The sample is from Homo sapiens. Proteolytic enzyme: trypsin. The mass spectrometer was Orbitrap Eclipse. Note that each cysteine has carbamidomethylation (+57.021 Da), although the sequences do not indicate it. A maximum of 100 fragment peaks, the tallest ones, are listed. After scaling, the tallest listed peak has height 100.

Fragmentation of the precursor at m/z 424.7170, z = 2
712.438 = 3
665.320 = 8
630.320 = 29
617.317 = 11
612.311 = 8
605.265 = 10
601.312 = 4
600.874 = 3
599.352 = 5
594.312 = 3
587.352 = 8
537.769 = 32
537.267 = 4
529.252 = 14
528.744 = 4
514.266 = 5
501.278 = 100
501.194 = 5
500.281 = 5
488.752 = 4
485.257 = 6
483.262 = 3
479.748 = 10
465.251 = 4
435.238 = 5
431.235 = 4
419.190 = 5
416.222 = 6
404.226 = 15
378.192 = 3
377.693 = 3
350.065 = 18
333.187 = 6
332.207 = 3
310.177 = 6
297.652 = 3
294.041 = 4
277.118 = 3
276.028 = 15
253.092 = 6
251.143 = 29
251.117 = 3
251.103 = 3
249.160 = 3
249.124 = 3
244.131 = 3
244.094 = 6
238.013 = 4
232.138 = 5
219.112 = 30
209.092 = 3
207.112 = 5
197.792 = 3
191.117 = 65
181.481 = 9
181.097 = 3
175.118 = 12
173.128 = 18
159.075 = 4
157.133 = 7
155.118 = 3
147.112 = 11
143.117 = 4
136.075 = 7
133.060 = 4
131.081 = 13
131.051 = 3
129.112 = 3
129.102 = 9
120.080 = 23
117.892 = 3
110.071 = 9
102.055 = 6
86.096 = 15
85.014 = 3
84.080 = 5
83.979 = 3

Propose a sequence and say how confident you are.
AFEPATGR
Confidence in the match: 99%
Other candidates: none in contention

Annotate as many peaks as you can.
102.055 [imm. E], 120.080 [imm. F], 129.112 [imm. R], 131.081 [internal TG-CO], 159.075 [internal TG], 175.118 [y1+], 191.117 [a2+], 219.112 [b2+], 232.138 [y2+], 249.124 [internal FE-CO], 251.143 [y5++], 277.118 [internal FE], 333.187 [y3+], 404.226 [y4+], 483.262 [y5-H2O+], 501.278 [y5+], 612.311 [y6-H2O+], 630.320 [y6+]

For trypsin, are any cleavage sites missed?
Zero missed sites.